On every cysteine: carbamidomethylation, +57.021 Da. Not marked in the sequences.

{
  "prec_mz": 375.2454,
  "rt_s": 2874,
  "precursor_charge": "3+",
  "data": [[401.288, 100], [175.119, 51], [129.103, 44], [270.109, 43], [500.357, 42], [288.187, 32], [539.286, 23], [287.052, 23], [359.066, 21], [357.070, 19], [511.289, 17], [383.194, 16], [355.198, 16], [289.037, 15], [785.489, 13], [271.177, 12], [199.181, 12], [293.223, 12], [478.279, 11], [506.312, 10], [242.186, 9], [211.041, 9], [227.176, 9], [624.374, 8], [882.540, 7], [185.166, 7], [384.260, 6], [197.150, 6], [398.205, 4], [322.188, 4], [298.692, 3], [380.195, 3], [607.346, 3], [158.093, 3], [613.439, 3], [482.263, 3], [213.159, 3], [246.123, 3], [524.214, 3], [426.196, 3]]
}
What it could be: {"IKPGDIVLIR": "near certain"}
Mods: none
Theoretical neutral mass: 1122.7125 Da
Precursor mass error: +1.7 ppm
Share of listed intensity explained: 59%
Backbone bonds with an ion: 6 of 9
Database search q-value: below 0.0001
Source protein: Dihydroxy-acid dehydratase (ilvD, Q57FS2)
Protein positions: 470-479
Observed mass: 1122.714 Da
Residues whose order the peaks leave open: I1-K2, G4-D5
Fragment assignments: y1 = 175.119; y3 = 401.288; y4 = 500.357; y5 = 613.439; y7 = 785.489; y8 = 882.540; b2 = 242.186; b5 = 511.289; b6 = 624.374; y1-NH3 = 158.093; y2-NH3 = 271.177; y3-NH3 = 384.260; b6-NH3 = 607.346; int IV-CO = 185.166; int LI-CO = 199.181; int IV = 213.159; int LI = 227.176; int PGD = 270.109; int PGDI = 383.194; int KPGD = 398.205; int PGDIV = 482.263

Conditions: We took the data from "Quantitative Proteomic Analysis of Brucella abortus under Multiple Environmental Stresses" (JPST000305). The sample analysed here came from Brucella abortus. Conditions of this sample: strain: 104-M; material: cells. Enzymatic digestion was performed using trypsin. Recorded on Q Exactive.